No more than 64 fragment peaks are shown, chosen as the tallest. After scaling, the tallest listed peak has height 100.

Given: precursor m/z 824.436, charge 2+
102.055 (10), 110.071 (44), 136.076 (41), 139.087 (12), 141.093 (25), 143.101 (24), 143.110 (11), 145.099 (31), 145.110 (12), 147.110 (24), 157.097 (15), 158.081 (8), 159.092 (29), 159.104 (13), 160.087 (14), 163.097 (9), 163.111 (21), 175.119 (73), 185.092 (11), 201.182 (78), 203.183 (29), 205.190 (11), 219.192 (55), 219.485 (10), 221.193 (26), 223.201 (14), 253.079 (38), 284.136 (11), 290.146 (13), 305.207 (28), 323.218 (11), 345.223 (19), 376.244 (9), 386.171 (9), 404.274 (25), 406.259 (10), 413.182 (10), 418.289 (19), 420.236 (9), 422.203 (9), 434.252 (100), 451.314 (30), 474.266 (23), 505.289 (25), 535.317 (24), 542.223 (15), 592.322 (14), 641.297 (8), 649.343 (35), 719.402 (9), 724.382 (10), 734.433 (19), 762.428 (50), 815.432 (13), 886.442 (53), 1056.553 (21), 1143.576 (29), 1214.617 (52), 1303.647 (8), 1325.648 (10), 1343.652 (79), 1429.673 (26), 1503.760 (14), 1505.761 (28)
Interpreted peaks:
175.119	y1+
345.223	y3+
474.266	y4+
886.442	y7+
1056.553	y9+
1143.576	y10+
1214.617	y11+
434.252	b1+
505.289	b2+
592.322	b3+
649.343	b4+
762.428	b5+
1303.647	b9+
406.259	a1+
734.433	a5+
815.432	precursor-H2O++
413.182	internal PWE
542.223	internal PWEE
102.055	Imm-E
159.092	Imm-W
Candidate sequences:
  (+304.21)-EASGLPWEEVAR: 99%
Bond coverage: 8 of 11
Residues the ladder does not order: P6-E8, V10-A11

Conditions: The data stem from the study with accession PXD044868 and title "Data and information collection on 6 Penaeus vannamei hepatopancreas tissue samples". Organism of origin: Penaeus vannamei. Conditions of this sample: material: hepatopancreas; treatment: white spot syndrome virus infection; time: 12 h post infection. Cleavage enzyme: trypsin. MS used: Q Exactive HF.